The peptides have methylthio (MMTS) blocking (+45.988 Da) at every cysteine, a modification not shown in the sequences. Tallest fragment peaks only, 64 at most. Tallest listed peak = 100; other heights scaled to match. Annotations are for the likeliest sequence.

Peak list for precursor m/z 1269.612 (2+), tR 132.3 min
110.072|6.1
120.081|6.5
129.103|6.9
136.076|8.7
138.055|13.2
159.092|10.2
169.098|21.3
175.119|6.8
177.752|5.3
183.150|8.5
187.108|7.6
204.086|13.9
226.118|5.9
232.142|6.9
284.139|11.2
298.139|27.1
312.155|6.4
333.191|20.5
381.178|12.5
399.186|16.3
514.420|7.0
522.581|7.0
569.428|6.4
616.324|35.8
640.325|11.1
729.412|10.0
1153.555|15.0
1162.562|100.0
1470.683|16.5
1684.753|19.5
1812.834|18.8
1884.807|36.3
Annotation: y2 +WK (333.191); y4 +PW (616.324); y5 +L (729.412); y11 (1470.683); y14 +QVD (1812.834); y19 2+ (1162.562); b3 +DVP (312.155); y1-H2O (129.103); y19-H2O 2+ (1153.555); a2 (187.108); PA internal (169.098); PW internal (284.139); PAE internal (298.139); PAET internal (399.186); PAETLQ internal (640.325); immonium W (159.092)
Call: DVPAETLQVDEDDRPELPWWK
Reliability: 90%
Not ruled out: nothing close
Modifications: none; Chemical formula: C114H168N28O38; Backbone bonds with an ion: 7 of 20; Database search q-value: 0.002; Taxon: Gallus gallus

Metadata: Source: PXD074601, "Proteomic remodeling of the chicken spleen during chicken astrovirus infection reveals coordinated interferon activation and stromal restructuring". Source organism: Gallus gallus. Recorded for this sample: strain: specific-pathogen-free White Leghorn; material: spleen; time: 4 days post-infection. The digest was prepared with trypsin. These spectra were measured on Q Exactive.